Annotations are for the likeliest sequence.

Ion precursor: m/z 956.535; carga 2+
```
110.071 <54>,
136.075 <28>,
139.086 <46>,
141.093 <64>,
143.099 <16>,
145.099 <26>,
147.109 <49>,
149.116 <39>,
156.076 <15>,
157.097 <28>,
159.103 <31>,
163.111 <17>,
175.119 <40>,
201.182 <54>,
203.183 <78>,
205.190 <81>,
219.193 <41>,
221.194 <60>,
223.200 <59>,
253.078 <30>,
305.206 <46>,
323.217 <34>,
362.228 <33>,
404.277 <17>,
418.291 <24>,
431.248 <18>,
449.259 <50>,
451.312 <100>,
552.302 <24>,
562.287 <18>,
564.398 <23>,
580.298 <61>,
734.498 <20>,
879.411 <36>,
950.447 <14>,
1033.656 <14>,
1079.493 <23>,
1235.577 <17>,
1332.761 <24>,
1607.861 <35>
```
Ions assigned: 362.228 is b1, 431.248 is b2-H2O, 449.259 is b2, 451.312 is y1, 552.302 is a3, 562.287 is b3-H2O, 564.398 is y2, 580.298 is b3, 734.498 is y4, 879.411 is b6, 950.447 is b7, 1033.656 is y7, 1079.493 is b8, 1235.577 is b10, 1332.761 is y10
First choice: (itraq8)-GSMPSDAEVGLLK(itraq8) - 99%
Modifications: an iTRAQ 8-plex tag on the N-terminus and an iTRAQ 8-plex tag on K13
Molecular formula: C69[13C]14H142N20[15N]2O26S
Monoisotopic mass: 1911.0597 Da
Matched intensity: 32%
Protein: Peptidase M60 domain-containing protein (C7M84_018878, A0A423SGB9)
Protein positions: 158-170
Species: Penaeus vannamei

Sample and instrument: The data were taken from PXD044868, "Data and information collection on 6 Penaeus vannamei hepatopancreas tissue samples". The biological material was derived from Penaeus vannamei. Enzyme used for proteolysis: trypsin. Instrument = Q Exactive HF.